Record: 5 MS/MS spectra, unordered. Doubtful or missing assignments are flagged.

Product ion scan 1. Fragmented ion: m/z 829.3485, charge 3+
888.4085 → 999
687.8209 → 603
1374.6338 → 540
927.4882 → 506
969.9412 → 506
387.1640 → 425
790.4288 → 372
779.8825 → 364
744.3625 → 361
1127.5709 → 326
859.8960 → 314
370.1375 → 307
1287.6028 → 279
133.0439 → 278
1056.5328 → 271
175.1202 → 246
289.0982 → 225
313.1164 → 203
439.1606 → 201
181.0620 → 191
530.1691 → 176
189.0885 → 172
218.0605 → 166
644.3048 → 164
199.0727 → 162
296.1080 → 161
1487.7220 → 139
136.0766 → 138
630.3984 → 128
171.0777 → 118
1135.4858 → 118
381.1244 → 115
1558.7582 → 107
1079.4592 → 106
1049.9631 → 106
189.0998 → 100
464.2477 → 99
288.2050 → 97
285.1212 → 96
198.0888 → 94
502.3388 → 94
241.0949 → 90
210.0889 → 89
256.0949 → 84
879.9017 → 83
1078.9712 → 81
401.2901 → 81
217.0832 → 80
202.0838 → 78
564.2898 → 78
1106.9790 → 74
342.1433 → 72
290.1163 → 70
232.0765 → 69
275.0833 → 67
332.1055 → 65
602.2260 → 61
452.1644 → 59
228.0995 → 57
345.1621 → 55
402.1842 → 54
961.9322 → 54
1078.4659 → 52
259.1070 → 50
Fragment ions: {"175.1202": "y1", "288.2050": "y2", "401.2901": "y3", "502.3388": "y4", "630.3984": "y5", "790.4288": "y6", "927.4882": "y7", "464.2477": "y7^2+", "1056.5328": "y8", "1127.5709": "y9", "564.2898": "y9^2+", "1287.6028": "y10", "644.3048": "y10^2+", "1374.6338": "y11", "687.8209": "y11^2+", "1487.7220": "y12", "744.3625": "y12^2+", "1558.7582": "y13", "779.8825": "y13^2+", "859.8960": "y14^2+", "888.4085": "y15^2+", "969.9412": "y16^2+", "1049.9631": "y17^2+", "1078.4659": "y18^2+", "1106.9790": "y19^2+", "1135.4858": "y20^2+", "217.0832": "b2", "879.9017": "y15-NH3^2+", "199.0727": "b2-H2O", "256.0949": "b3-H2O", "313.1164": "b4-H2O", "370.1375": "b5-H2O", "530.1691": "b6-H2O", "189.0885": "a2", "202.0838": "SGG internal", "218.0605": "GC[Carbamidomethyl] internal", "232.0765": "C[Carbamidomethyl]A internal", "259.1070": "SGGG internal", "275.0833": "GGC[Carbamidomethyl] internal", "289.0982": "C[Carbamidomethyl]Q internal", "332.1055": "GGGC[Carbamidomethyl] internal", "345.1621": "C[Carbamidomethyl]AL internal", "381.1244": "GC[Carbamidomethyl]Y internal", "402.1842": "GC[Carbamidomethyl]AL internal", "452.1644": "YGC[Carbamidomethyl]A internal", "133.0439": "immonium C(cam)", "136.0766": "immonium Y", "1078.9712": "y18^2+ iso1"}
Peptide: ESGGGC[Carbamidomethyl]YGC[Carbamidomethyl]ALSC[Carbamidomethyl]AEHC[Carbamidomethyl]QTLLR (prob. 99%)
Theoretical neutral mass: 2485.0243 Da; Error: -0.2 ppm; Share of listed intensity explained: 83%; Bond coverage: 20 of 21; Stretches of unproven order: E1-S2

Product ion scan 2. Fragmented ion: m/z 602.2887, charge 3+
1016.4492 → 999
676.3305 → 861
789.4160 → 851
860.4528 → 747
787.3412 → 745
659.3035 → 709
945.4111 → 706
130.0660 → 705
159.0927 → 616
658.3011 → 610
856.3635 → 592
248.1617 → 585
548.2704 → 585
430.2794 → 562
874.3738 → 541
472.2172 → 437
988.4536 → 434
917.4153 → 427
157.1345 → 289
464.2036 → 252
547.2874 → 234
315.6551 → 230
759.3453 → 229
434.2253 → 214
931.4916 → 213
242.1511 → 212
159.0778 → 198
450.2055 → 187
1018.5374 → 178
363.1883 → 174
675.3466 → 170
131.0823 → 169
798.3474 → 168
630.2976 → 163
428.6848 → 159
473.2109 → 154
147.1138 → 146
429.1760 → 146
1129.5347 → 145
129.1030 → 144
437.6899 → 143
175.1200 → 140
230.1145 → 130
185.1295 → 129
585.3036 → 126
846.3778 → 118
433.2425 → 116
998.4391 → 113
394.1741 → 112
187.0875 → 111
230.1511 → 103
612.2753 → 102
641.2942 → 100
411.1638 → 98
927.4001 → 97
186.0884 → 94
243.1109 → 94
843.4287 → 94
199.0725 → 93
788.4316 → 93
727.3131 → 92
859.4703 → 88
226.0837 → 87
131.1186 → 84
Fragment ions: {"175.1200": "y1", "1018.5374": "y10", "472.2172": "b4", "658.3011": "b5", "787.3412": "b6", "394.1741": "b6^2+", "874.3738": "b7", "437.6899": "b7^2+", "945.4111": "b8", "473.2109": "b8^2+", "1016.4492": "b9", "1129.5347": "b10", "843.4287": "y8-NH3", "856.3635": "b7-H2O", "428.6848": "b7-H2O^2+", "429.1760": "b7-NH3^2+", "927.4001": "b8-H2O", "464.2036": "b8-H2O^2+", "998.4391": "b9-H2O", "759.3453": "a6", "846.3778": "a7", "917.4153": "a8", "988.4536": "a9", "131.0823": "SA-CO internal", "157.1345": "AL-CO internal", "159.0778": "SA internal", "185.1295": "AL internal", "186.0884": "NA internal", "230.1145": "SAA internal", "242.1511": "LQ internal", "243.1109": "QN internal", "159.0927": "immonium W"}
Peptide: ARDEWESAALQNASTR (prob. 65%); alternatively GREEWESAALQNANTK as its M+1 isotope (prob. 35%)

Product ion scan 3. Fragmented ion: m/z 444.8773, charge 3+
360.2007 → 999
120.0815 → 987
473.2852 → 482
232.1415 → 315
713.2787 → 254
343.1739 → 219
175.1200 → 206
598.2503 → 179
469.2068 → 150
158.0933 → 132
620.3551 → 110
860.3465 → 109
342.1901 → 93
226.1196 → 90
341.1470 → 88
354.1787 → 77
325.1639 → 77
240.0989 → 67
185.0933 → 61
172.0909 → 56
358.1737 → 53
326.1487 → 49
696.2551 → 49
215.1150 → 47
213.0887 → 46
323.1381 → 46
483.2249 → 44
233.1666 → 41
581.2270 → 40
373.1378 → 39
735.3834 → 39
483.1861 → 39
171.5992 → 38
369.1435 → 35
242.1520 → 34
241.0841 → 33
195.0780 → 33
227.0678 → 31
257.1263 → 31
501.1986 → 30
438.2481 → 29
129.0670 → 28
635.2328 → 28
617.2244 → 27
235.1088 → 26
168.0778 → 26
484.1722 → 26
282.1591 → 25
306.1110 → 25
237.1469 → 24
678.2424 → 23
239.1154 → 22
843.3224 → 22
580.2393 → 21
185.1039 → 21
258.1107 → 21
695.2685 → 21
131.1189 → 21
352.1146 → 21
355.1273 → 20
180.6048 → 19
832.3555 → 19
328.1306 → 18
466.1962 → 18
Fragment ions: {"175.1200": "y1", "232.1415": "y2", "360.2007": "y3", "180.6048": "y3^2+", "473.2852": "y4", "237.1469": "y4^2+", "620.3551": "y5", "735.3834": "y6", "213.0887": "b2", "341.1470": "b3", "469.2068": "b4", "598.2503": "b5", "713.2787": "b6", "860.3465": "b7", "158.0933": "y1-NH3", "215.1150": "y2-NH3", "342.1901": "y3-H2O", "343.1739": "y3-NH3", "172.0909": "y3-NH3^2+", "195.0780": "b2-H2O", "323.1381": "b3-H2O", "580.2393": "b5-H2O", "581.2270": "b5-NH3", "695.2685": "b6-H2O", "696.2551": "b6-NH3", "843.3224": "b7-NH3", "185.0933": "a2", "832.3555": "a7", "226.1196": "PQ internal", "240.0989": "QE-H2O internal", "242.1520": "LQ internal", "257.1263": "QQ internal", "258.1107": "QE internal", "354.1787": "PQQ internal", "355.1273": "QED-H2O internal", "373.1378": "QED internal", "483.2249": "PQQE internal", "501.1986": "QQED internal", "120.0815": "immonium F"}
Peptide: DPQQEDFLQGR (prob. 99%)
Theoretical neutral mass: 1331.6106 Da; Error: -0.4 ppm; Share of listed intensity explained: 87%; Bond coverage: 9 of 10; Stretches of unproven order: D1-P2

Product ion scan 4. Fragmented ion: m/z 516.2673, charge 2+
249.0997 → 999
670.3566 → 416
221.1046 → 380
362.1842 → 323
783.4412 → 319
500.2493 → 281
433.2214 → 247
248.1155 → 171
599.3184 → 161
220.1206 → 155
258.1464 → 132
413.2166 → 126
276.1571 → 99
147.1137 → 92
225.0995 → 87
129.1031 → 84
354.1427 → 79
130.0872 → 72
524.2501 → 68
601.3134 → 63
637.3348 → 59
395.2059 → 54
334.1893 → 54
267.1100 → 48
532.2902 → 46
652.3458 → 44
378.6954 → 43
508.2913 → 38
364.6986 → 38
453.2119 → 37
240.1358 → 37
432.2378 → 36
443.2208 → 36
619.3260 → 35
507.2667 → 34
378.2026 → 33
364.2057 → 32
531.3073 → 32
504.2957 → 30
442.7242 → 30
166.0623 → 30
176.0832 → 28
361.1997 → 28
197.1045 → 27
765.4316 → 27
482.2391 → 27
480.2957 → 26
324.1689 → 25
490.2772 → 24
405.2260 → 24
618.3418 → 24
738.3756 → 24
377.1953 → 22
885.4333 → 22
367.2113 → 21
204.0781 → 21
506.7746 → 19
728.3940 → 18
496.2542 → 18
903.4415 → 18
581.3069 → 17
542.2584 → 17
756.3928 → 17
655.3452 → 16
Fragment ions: {"147.1137": "y1", "276.1571": "y2", "413.2166": "y3", "500.2493": "y4", "599.3184": "y5", "670.3566": "y6", "783.4412": "y7", "249.0997": "b2", "362.1842": "b3", "433.2214": "b4", "532.2902": "b5", "619.3260": "b6", "378.6954": "b7^2+", "885.4333": "b8", "443.2208": "b8^2+", "129.1031": "y1-H2O", "130.0872": "y1-NH3", "258.1464": "y2-H2O", "395.2059": "y3-H2O", "482.2391": "y4-H2O", "581.3069": "y5-H2O", "652.3458": "y6-H2O", "765.4316": "y7-H2O", "601.3134": "b6-H2O", "738.3756": "b7-H2O", "221.1046": "a2", "334.1893": "a3", "405.2260": "a4", "504.2957": "a5", "507.2667": "prec-H2O^2+", "197.1045": "SH-CO internal", "225.0995": "SH internal", "267.1100": "HE internal", "324.1689": "VSH internal", "354.1427": "SHE internal", "453.2119": "VSHE internal"}
Peptide: [Gln->pyro-Glu]-QHLAVSHEK (prob. 99%)
Theoretical neutral mass: 1030.5196 Da; Error: +0.4 ppm; Share of listed intensity explained: 81%; Bond coverage: 7 of 8; Stretches of unproven order: Q1-H2

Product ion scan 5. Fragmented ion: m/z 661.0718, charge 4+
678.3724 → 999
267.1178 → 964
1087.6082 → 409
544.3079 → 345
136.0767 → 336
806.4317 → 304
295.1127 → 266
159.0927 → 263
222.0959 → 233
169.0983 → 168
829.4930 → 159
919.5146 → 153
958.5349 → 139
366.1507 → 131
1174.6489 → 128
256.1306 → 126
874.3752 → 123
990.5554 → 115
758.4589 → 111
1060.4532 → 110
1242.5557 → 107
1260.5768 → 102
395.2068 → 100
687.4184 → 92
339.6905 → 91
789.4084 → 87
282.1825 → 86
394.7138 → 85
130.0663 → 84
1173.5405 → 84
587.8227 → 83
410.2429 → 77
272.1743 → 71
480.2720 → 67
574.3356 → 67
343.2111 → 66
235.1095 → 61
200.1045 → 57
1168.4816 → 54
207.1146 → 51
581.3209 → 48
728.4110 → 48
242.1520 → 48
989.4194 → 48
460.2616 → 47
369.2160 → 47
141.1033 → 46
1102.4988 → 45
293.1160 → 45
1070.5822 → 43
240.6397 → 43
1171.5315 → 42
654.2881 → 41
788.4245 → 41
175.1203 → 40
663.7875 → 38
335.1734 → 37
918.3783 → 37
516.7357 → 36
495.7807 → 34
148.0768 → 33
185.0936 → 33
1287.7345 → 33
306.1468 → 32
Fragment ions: {"175.1203": "y1", "272.1743": "y2", "343.2111": "y3", "480.2720": "y4", "240.6397": "y4^2+", "581.3209": "y5", "678.3724": "y6", "339.6905": "y6^2+", "806.4317": "y7", "919.5146": "y8", "460.2616": "y8^2+", "990.5554": "y9", "495.7807": "y9^2+", "1087.6082": "y10", "544.3079": "y10^2+", "1174.6489": "y11", "587.8227": "y11^2+", "1287.7345": "y12", "295.1127": "b2", "366.1507": "b3", "1168.4816": "b11", "788.4245": "y7-H2O", "789.4084": "y7-NH3", "394.7138": "y7-H2O^2+", "395.2068": "y7-NH3^2+", "1070.5822": "y10-NH3", "267.1178": "a2", "141.1033": "PA-CO internal", "169.0983": "PA internal", "185.0936": "SP internal", "207.1146": "YA-CO internal", "235.1095": "YA internal", "242.1520": "IQ internal", "256.1306": "SPA internal", "282.1825": "PAI internal", "306.1468": "YAA internal", "369.2160": "LSPA internal", "410.2429": "PAIQ internal", "136.0767": "immonium Y", "159.0927": "immonium W"}
Peptide: MYAASGEHTGYWLSPAIQPTHAPR (prob. 99%)
Theoretical neutral mass: 2640.2543 Da; Error: +1.4 ppm; Share of listed intensity explained: 76%; Bond coverage: 15 of 23; Stretches of unproven order: M1-Y2, A4-Y11

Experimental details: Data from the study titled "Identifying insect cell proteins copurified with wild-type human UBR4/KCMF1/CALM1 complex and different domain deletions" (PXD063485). Sample species: Trichoplusia ni. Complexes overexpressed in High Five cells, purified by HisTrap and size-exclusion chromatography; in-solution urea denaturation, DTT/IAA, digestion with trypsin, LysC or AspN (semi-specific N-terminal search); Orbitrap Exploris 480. The sample: strain: High Five cells; material: purified recombinant human UBR4/KCMF1/CALM1 complex with copurified insect proteins; extract: HisTrap affinity and size-exclusion purification. Protein digestion was performed with trypsin. Instrument used: Orbitrap Exploris 480. Fragmentation used: HCD.